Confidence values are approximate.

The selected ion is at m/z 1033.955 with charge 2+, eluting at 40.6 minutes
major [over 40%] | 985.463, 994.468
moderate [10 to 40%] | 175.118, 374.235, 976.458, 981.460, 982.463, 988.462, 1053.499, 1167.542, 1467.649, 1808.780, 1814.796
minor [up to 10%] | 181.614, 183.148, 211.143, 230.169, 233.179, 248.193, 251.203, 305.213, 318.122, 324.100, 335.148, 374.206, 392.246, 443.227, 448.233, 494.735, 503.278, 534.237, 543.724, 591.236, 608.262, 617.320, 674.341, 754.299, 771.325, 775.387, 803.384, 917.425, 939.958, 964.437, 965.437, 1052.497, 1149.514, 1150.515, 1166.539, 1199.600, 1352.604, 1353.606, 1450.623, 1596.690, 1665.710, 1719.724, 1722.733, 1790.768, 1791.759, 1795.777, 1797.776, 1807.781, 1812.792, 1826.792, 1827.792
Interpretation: [TMTpro]-S[Phospho]ENGENAPIYC[Carbamidomethyl]IC[Carbamidomethyl]R, 99%
Monoisotopic mass: 2065.8923 Da | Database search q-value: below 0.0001 | Taxon: Homo sapiens | Measured neutral mass: 2065.895 Da | Stretches of unproven order: S1-N3, G4-E5, P8-I9
Annotation: 175.118: y1+; 335.148: y2+; 448.233: y3+; 608.262: y4+; 771.325: y5+; 981.460: y7+; 1052.497: y8+; 1166.539: y9+; 1352.604: y11+; 318.122: y2-NH3+; 591.236: y4-NH3+; 964.437: y7-NH3+; 1149.514: y9-NH3+; 503.278: b2-H3PO4+; 617.320: b3-H3PO4+; 674.341: b4-H3PO4+; 754.299: b4-H2O+; 803.384: b5-H3PO4+; 917.425: b6-H3PO4+; 988.462: b7-H3PO4+; 374.206: PIY internal; 534.237: PIYC[Carbamidomethyl] internal; 305.213: intact tag

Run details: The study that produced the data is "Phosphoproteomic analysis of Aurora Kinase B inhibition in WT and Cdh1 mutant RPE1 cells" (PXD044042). The sample was sourced from Homo sapiens. Urea lysis, reduction/alkylation, LysC/trypsin digestion, TMT16 labelling, pooling, Fe-NTA phosphopeptide enrichment, StageTip desalting; hrMS2 on Orbitrap Eclipse (flow-through fractionated by basic reverse phase for RTS-SPS-MS3). Experimental condition: strain: RPE1; material: cells; tmt mix: wild type and Cdh1 mutant, barasertib and untreated. The digest was prepared with trypsin. Instrument used: Orbitrap Eclipse. Fragmentation used: HCD.